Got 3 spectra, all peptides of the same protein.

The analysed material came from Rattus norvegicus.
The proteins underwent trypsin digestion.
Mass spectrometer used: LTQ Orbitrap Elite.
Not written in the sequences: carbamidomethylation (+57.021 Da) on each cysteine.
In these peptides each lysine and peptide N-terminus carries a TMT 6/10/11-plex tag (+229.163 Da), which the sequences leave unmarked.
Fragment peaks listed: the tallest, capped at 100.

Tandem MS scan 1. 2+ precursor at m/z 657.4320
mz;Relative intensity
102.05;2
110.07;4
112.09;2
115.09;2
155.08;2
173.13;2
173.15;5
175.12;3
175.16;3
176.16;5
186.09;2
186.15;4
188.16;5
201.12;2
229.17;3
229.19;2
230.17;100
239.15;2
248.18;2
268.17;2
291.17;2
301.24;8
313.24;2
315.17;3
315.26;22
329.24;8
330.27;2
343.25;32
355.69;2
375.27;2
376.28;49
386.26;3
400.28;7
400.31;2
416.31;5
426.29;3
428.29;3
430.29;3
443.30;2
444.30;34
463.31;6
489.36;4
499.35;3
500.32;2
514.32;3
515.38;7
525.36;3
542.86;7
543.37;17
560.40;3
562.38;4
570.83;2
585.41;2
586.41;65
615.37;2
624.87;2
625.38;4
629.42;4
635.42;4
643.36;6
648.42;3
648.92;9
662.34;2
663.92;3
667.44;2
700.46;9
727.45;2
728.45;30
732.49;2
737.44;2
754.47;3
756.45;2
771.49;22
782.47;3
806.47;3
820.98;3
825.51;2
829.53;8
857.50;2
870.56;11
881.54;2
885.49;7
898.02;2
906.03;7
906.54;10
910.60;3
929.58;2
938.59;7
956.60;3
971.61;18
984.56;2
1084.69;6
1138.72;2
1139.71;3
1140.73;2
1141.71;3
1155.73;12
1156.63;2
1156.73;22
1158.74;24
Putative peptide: LTVNAPIK - 0.98
Ion assignments: 376.28 is y1 +K; 489.36 is y2 +I; 586.41 is y3 +P; 771.49 is y5 +NA; 870.56 is y6 +V; 971.61 is y7 +T; 343.25 is b1 +L; 444.30 is b2 +T; 543.37 is b3 +V; 728.45 is b5 +NA; 825.51 is b6 +P; 938.59 is b7 +I; 754.47 is y5-NH3; 426.29 is b2-H2O; 525.36 is b3-H2O; 315.26 is a1; 416.31 is a2; 515.38 is a3; 700.46 is a5; 910.60 is a7; 648.42 is precursor-H2O++; 648.92 is precursor-NH3++; 173.13 is internal-TV-CO; 186.09 is internal-NA; 201.12 is internal-TV; 315.17 is internal-TVN; 230.17 is tag ion

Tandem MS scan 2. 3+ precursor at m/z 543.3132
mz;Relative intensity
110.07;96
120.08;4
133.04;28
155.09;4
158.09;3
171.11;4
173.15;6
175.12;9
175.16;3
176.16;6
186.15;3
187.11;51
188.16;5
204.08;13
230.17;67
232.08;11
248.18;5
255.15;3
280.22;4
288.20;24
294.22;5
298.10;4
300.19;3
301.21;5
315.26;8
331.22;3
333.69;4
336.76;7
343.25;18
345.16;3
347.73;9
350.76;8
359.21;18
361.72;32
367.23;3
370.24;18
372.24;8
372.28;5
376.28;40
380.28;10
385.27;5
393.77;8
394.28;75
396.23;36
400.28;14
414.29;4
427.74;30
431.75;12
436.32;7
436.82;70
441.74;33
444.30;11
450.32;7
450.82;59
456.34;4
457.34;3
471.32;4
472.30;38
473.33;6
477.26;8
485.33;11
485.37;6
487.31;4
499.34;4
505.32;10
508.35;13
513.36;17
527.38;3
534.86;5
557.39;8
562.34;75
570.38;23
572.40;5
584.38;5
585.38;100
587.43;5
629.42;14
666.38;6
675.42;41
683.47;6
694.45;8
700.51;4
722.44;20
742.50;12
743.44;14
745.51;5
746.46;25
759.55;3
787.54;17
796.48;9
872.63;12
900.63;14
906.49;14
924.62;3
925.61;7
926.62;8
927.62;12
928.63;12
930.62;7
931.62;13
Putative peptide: EILHCALGEK - 0.99
Ion assignments: 376.28 is y1 +K; 505.32 is y2 +E; 562.34 is y3 +G; 675.42 is y4 +L; 746.46 is y5 +A; 906.49 is y6 +C; 359.21 is b1 +E; 472.30 is b2 +I; 585.38 is b3 +L; 722.44 is b4 +H; 361.72 is b4++; 441.74 is b5++ +C; 477.26 is b6++ +A; 487.31 is y2-H2O; 331.22 is a1; 444.30 is a2; 557.39 is a3; 694.45 is a4; 345.16 is internal-CAL; 110.07 is immonium H; 133.04 is immonium C(cam); 230.17 is tag ion

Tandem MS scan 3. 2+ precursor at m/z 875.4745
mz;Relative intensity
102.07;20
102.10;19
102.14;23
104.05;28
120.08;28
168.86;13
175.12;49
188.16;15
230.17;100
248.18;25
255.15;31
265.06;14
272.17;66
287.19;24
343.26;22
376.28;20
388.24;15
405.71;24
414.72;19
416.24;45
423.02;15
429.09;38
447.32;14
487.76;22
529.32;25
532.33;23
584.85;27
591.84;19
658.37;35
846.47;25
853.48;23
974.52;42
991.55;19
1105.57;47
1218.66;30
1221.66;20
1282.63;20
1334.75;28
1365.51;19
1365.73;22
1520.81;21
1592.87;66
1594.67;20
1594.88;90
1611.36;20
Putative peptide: GEIETSQMLFIPR - 0.99
Ion assignments: 175.12 is y1 +R; 272.17 is y2 +P; 532.33 is y4 +FI; 991.55 is y8; 1221.66 is y10 +ET; 1334.75 is y11 +I; 287.19 is b1 +G; 416.24 is b2 +E; 529.32 is b3 +I; 658.37 is b4 +E; 974.52 is b7 +TSQ; 1105.57 is b8 +M; 1365.73 is b10 +LF; 255.15 is y2-NH3; 487.76 is y8-NH3++; 388.24 is a2; 104.05 is immonium M; 120.08 is immonium F; 230.17 is tag ion

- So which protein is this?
  A-kinase anchor protein SPHKAP (Sphkap, P0C6C0).